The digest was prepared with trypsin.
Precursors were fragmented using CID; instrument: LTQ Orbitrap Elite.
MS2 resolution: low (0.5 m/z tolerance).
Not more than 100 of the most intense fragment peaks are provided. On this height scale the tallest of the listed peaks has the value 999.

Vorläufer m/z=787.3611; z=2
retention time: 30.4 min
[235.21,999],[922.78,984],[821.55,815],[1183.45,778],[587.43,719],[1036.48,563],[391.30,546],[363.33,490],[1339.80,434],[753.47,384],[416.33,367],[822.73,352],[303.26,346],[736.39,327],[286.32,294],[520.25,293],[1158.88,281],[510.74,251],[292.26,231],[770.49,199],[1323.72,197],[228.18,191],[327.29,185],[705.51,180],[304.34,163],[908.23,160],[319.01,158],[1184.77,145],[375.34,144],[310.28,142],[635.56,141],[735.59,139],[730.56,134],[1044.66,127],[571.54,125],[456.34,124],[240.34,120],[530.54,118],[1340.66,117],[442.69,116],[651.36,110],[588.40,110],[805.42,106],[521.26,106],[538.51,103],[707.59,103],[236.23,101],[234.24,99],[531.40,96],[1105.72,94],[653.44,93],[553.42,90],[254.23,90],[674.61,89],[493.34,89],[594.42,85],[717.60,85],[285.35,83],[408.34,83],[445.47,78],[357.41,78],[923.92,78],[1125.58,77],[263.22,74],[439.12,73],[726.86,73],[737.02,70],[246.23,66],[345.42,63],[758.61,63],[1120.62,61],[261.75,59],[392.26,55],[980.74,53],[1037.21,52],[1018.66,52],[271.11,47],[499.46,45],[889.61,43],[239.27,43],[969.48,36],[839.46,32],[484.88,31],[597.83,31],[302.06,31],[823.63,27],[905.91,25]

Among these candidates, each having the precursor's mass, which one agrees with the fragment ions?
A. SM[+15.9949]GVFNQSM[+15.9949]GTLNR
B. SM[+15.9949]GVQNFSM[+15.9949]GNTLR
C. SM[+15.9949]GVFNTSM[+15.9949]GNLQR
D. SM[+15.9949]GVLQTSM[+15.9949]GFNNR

Choose C, SM[+15.9949]GVFNTSM[+15.9949]GNLQR. Matched b and y ions: 9 for A, 6 for B, 16 for C and 5 for D.

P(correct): 0.99
Peaks accounted for: 303.26 = y2 +QR, 416.33 = y3 +L, 530.54 = y4 +N, 587.43 = y5 +G, 821.55 = y7 +SM[+15.9949], 922.78 = y8 +T, 1036.48 = y9 +N, 1339.80 = y12 +GVF, 235.21 = b2 +SM[+15.9949], 292.26 = b3 +G, 391.30 = b4 +V, 753.47 = b7 +FNT, 1044.66 = b10 +SM[+15.9949]G, 286.32 = y2-NH3, 1018.66 = y9-H2O, 520.25 = b5-H2O, 736.39 = b7-NH3, 969.48 = b9-H2O, 363.33 = a4, 392.26 = b4 M+1, 521.26 = b5-H2O M+1, 588.40 = y5 M+1, 822.73 = y7 M+1, 923.92 = y8 M+1, 1340.66 = y12 M+1